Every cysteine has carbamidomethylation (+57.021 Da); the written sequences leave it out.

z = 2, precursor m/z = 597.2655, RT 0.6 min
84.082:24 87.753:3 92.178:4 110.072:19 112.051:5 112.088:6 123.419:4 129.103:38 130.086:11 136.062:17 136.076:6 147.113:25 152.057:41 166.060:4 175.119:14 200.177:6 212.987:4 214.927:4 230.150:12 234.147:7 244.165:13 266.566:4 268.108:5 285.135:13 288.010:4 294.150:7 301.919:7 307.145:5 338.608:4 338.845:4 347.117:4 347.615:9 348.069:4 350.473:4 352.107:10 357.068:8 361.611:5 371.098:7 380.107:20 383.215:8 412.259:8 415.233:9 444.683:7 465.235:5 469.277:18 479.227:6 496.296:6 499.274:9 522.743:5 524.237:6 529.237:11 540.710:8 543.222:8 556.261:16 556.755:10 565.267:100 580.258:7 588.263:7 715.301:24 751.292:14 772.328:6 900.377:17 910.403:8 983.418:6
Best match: ERQDADGQM[Oxidation]K
Estimated confidence: almost certain
Alternative assignments: none
Mods: oxidation on M9
Calculated mass: 1192.5143 Da
Precursor error: +1.8 ppm
Bonds covered: 5 of 9
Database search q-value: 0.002
Source protein: Rho-associated protein kinase 2 (ROCK2, O75116)
Residues: 851-860
Species: Homo sapiens
Measured neutral mass: 1192.516 Da
Order taken from the database: E1-D4, A5-D6
Fragment annotation: 84.082 immonium K-NH3 | 112.088 immonium R-NH3 | 129.103 y1-H2O | 130.086 y1-NH3 | 147.113 y1 | 230.150 y2-CH4SO | 294.150 y2 | 415.233 y4-CH4SO | 479.227 y4 | 524.237 y9-NH3^2 | 529.237 b4 | 565.267 precursor-CH4SO^2 | 588.263 precursor-H2O^2 | 715.301 b6 | 772.328 b7 | 900.377 b8 | 983.418 b9-CH4SO

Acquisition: The sample material stems from Homo sapiens. Sample conditions: treatment: vehicle (DMSO); time: 7 h; method: label-free. Peptides were produced with trypsin as the protease. Fragmented using HCD.